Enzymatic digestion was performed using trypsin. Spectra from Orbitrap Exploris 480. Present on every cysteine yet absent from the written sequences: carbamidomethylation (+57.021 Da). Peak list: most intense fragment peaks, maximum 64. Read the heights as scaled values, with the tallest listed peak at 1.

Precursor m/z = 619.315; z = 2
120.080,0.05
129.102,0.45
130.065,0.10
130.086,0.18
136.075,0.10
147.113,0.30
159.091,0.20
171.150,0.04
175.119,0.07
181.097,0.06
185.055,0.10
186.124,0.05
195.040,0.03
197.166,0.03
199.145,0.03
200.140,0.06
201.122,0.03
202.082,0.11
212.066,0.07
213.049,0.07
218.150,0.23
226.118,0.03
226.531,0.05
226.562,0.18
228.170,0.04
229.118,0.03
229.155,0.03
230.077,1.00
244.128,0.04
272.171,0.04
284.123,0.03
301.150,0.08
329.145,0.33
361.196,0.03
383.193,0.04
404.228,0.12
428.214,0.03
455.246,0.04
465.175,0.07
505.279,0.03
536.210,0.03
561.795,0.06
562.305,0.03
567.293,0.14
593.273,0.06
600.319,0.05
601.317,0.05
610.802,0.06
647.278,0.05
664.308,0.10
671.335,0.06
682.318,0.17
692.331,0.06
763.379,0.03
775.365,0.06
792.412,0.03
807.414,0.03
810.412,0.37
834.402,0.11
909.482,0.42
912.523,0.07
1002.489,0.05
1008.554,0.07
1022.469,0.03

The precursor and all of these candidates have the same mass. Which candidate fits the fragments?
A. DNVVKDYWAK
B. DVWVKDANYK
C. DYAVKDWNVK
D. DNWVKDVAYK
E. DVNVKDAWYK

Answer: A, DNVVKDYWAK. Matched ions (b and y): 15 for A, 2 for B, 3 for C, 4 for D and 10 for E.

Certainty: 99%
Interpreted peaks: 147.113 -> y(1); 218.150 -> y(2); 404.228 -> y(3); 567.293 -> y(4); 682.318 -> y(5); 810.412 -> y(6); 909.482 -> y(7); 455.246 -> y(7)++; 1008.554 -> y(8); 561.795 -> y(9)++; 230.077 -> b(2); 329.145 -> b(3); 428.214 -> b(4); 671.335 -> b(6); 834.402 -> b(7); 129.102 -> y(1)-H2O; 130.086 -> y(1)-NH3; 200.140 -> y(2)-H2O; 201.122 -> y(2)-NH3; 664.308 -> y(5)-H2O; 212.066 -> b(2)-H2O; 213.049 -> b(2)-NH3; 202.082 -> a(2); 301.150 -> a(3); 610.802 -> prec-NH3++; 171.150 -> internal VV-CO; 199.145 -> internal VV; 228.170 -> internal VK; 244.128 -> internal KD; 465.175 -> internal DYW; 536.210 -> internal DYWA; 593.273 -> internal KDYW; 136.075 -> immonium Y; 159.091 -> immonium W